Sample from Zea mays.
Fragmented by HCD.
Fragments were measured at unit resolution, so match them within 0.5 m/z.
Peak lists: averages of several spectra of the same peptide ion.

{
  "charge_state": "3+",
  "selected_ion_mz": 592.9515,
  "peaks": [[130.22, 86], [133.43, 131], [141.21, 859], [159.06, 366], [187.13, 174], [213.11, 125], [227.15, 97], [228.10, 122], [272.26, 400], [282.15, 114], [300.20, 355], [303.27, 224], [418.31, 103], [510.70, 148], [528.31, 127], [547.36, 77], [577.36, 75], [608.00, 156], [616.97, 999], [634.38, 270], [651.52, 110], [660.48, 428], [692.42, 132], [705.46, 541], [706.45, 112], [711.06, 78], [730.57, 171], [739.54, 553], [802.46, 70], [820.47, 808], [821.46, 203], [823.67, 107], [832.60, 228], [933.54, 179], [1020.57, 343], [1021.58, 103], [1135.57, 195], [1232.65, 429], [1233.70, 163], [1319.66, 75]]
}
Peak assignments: [(303.27, "y2+ +RK"), (418.31, "y3+ +D"), (547.36, "y4+ +E"), (634.38, "y5+ +S"), (705.46, "y6+ +A"), (820.47, "y7+ +D"), (933.54, "y8+ +I"), (1020.57, "y9+ +S"), (510.70, "y9++"), (1135.57, "y10+ +D"), (1232.65, "y11+ +P"), (616.97, "y11++"), (1319.66, "y12+ +S"), (660.48, "y12++"), (711.06, "y13++ +T"), (739.54, "y14++ +G"), (832.60, "y15++ +W"), (300.20, "b2+ +IW"), (130.22, "y1-NH3+"), (802.46, "y7-H2O+"), (608.00, "y11-H2O++"), (651.52, "y12-H2O++"), (730.57, "y14-H2O++"), (823.67, "y15-H2O++"), (282.15, "b2-H2O+"), (272.26, "a2+"), (159.06, "immonium W"), (706.45, "y6+ 13C"), (821.46, "y7+ 13C"), (1021.58, "y9+ 13C"), (1233.70, "y11+ 13C")]
Possible sequences: {"IWGTSPDSIDASEDRK": "99%"}
Molecular formula: C75H117N21O29
Share of listed intensity explained: 82%
Bonds covered: 14 of 15